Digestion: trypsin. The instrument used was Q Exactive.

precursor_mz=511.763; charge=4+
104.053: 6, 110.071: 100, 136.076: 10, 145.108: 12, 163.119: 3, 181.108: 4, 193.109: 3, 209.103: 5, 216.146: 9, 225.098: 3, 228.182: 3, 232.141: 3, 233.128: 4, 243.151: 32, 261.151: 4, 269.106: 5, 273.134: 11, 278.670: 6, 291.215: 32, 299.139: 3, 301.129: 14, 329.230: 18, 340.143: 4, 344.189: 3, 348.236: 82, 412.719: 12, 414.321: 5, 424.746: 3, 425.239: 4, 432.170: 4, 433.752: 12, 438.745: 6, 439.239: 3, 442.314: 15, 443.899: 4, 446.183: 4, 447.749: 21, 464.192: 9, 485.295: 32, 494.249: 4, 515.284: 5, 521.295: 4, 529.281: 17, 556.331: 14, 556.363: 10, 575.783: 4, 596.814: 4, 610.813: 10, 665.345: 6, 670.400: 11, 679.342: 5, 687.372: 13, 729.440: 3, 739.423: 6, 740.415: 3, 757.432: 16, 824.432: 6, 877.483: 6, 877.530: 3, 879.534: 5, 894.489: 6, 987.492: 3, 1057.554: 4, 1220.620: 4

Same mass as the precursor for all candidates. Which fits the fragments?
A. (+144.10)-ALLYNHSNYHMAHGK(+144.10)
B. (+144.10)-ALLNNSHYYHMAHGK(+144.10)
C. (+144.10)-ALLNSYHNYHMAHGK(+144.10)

B, i.e. (+144.10)-ALLNNSHYYHMAHGK(+144.10).

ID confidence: 0.99
Peaks accounted for: y1 = 291.215, y2 = 348.236, y3 = 485.295, y3^2 = 243.151, y4 = 556.331, y4^2 = 278.670, y5 = 687.372, y5^2 = 344.189, y6 = 824.432, y6^2 = 412.719, y7 = 987.492, y7^2 = 494.249, y8^2 = 575.783, b1 = 216.146, b2 = 329.230, b3 = 442.314, b4 = 556.363, b5 = 670.400, b6 = 757.432, b7 = 894.489, b7^2 = 447.749, b8 = 1057.554, b8^2 = 529.281, b9 = 1220.620, b9^2 = 610.813, b10^2 = 679.342, b6-H2O = 739.423, b7-H2O^2 = 438.745, b7-NH3^2 = 439.239, a3 = 414.321, a6 = 729.440, internal AH-CO = 181.108, internal AH = 209.103, internal SH = 225.098, internal HM = 269.106, internal HY-CO = 273.134, internal HY = 301.129, internal HMA = 340.143, internal YHM = 432.170, internal HYY = 464.192, Imm-M = 104.053, Imm-H = 110.071, Imm-Y = 136.076, cleaved tag = 145.108